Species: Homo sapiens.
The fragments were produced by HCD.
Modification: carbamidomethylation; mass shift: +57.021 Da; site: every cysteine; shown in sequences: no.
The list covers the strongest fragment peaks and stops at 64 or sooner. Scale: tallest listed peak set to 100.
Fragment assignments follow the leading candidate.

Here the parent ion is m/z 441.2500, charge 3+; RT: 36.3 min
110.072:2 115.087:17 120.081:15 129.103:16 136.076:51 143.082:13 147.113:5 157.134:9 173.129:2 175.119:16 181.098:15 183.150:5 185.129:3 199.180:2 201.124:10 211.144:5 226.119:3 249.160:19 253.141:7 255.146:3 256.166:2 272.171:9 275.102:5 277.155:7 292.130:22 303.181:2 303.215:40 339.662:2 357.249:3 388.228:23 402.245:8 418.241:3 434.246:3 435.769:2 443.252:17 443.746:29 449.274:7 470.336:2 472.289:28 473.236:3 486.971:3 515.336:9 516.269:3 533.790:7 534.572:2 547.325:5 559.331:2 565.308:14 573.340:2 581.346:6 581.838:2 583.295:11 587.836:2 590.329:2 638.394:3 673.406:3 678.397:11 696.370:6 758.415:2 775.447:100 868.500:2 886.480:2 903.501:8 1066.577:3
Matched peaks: 775.447 (y6+), 136.076 (Imm-Y), 303.215 (y2+), 443.746 (y7-NH3++), 388.228 (y6++), 292.130 (int YQ), 249.160 (int LY-CO), 115.087 (a1+), 443.252 (y7-H2O++), 175.119 (y1+), 120.081 (Imm-F), 565.308 (y4+), 143.082 (b1+), 678.397 (y5+), 903.501 (y7+), 533.790 (y8++), 277.155 (int LY), 183.150 (int PL-CO), 211.144 (int PL), 226.119 (int QP), 418.241 (y3+), 1066.577 (y8+), 590.329 (y9++), 256.166 (b2+), 758.415 (y6-NH3+), 886.480 (b7-H2O+)
Call: (+43.01)-VLYQPLFDKR - 0.90
Modified residues: carbamylation on the N-terminus
Molecular formula: C62H96N16O16
Precursor error: +6.9 ppm
Explained intensity: 68%
Backbone bonds with an ion: 9 of 9
Species: Homo sapiens
Observed mass: 1320.728 Da
Order taken from the database: none